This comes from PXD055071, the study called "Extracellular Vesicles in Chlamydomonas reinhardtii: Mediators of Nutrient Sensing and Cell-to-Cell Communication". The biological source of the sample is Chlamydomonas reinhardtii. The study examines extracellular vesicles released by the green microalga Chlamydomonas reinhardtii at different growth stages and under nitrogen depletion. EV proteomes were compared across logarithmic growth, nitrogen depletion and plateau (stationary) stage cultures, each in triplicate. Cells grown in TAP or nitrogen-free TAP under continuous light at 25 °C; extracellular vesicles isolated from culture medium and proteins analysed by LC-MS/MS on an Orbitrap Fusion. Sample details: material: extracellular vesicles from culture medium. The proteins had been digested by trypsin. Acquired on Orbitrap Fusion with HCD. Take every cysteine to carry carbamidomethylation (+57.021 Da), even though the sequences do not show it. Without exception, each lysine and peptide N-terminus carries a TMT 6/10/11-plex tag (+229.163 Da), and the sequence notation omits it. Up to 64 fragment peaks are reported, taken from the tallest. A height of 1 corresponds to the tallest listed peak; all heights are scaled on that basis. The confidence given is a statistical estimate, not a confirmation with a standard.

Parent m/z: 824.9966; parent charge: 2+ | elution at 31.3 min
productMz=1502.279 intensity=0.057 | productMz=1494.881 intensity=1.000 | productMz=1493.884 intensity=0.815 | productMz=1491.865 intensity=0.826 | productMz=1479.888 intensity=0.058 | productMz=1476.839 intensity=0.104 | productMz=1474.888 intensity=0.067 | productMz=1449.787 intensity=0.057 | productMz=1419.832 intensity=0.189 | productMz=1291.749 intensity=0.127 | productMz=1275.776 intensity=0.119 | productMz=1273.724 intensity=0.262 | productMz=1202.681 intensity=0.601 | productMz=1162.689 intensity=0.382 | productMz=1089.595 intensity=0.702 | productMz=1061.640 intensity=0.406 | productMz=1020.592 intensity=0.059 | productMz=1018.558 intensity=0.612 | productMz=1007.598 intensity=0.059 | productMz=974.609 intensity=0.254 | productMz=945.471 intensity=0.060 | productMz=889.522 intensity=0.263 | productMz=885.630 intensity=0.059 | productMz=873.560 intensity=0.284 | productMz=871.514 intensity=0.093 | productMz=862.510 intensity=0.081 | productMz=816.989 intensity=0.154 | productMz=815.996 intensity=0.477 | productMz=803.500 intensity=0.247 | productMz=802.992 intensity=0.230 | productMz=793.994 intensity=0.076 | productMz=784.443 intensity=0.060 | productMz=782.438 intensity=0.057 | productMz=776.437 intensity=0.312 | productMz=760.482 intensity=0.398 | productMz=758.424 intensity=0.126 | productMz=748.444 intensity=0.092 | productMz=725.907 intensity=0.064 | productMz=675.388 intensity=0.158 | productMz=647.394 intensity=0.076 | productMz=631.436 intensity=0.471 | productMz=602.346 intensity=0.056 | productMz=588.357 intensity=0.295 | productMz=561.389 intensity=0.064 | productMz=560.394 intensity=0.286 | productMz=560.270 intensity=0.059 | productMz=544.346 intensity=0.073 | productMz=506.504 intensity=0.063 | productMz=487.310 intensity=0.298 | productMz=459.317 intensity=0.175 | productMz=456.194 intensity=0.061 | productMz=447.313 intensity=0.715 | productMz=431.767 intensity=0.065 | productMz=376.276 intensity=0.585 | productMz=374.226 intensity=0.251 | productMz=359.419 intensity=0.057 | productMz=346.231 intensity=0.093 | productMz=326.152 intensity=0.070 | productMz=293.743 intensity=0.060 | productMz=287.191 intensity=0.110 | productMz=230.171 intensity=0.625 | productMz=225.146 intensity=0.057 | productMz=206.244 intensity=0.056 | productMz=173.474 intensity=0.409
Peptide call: GSITSTLEAIAK
Est. probability: 99%
Modifications: only the fixed ones
Formula: C67[13C]8H131N15[15N]2O23
Monoisotopic mass: 1647.9813 Da
Precursor error: -1.6 ppm
Matched intensity: 63%
Bond coverage: 11 of 11
From protein: Uncharacterized protein (CHLRE_02g111400v5, A0A2K3E2Z6)
Protein positions: 142-153
Species: Chlamydomonas reinhardtii
Observed mass: 1647.979 Da
Order not fixed by the main ion series: none
Labelled peaks:
447.313 → y2
1089.595 → b9
230.171 → cleaved tag
1018.558 → b8
1202.681 → b10
376.276 → y1
815.996 → precursor-18(2+)
631.436 → y4
1061.640 → y8
760.482 → y5
1162.689 → y9
776.437 → b6
487.310 → b3
588.357 → b4
560.394 → y3
873.560 → y6
889.522 → b7
1273.724 → b11
974.609 → y7
374.226 → b2
459.317 → a3
675.388 → b5
758.424 → b6-18
1275.776 → y10
287.191 → b1
871.514 → b7-18
346.231 → a2
748.444 → a6
647.394 → a5